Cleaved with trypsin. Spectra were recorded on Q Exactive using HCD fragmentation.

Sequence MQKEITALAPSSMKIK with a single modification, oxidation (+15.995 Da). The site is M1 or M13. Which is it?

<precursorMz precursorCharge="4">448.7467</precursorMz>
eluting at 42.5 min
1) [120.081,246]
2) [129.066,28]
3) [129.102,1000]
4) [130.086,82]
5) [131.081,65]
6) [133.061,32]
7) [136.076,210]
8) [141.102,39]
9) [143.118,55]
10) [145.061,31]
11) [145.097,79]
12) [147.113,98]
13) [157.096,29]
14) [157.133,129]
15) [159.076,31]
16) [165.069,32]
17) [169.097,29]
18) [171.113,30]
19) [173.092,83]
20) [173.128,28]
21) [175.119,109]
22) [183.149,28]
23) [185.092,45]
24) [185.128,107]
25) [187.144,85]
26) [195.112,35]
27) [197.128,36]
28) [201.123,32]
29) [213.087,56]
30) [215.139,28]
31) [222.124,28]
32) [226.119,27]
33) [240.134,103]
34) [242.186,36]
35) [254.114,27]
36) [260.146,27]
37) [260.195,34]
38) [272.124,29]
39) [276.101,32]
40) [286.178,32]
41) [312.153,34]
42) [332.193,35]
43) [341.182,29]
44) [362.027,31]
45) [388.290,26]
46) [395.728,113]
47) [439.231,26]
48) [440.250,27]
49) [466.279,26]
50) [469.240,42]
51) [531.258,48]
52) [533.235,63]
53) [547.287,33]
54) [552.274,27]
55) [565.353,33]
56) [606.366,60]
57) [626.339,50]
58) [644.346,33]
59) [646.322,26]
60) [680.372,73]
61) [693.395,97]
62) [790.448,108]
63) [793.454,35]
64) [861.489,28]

Checked against y7++ at 395.728, y6 at 693.395 and y7 at 790.448: M1 fits, no fit for M13. Position of the modification: M1. Written out: M[+15.9949]QKEITALAPSSMKIK.

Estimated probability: 99%
Fragment assignments:
147.11 y1
260.20 y2
388.29 y3
606.37 y5
693.40 y6
790.45 y7
395.73 y7++
861.49 y8
276.10 b2
533.24 b4
646.32 b5
129.10 y1-H2O
130.09 y1-NH3
242.19 y2-H2O
469.24 b4-CH4SO